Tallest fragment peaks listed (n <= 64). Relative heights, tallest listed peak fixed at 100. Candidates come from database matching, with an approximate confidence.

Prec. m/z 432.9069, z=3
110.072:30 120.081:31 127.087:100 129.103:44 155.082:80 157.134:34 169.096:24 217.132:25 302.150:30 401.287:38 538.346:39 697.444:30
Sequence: no confident match

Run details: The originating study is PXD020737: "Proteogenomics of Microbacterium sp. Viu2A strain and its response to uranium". Origin (species): Microbacterium sp. The sample: strain: Viu2A. Protease used: trypsin. The instrument in this experiment was Q Exactive HF.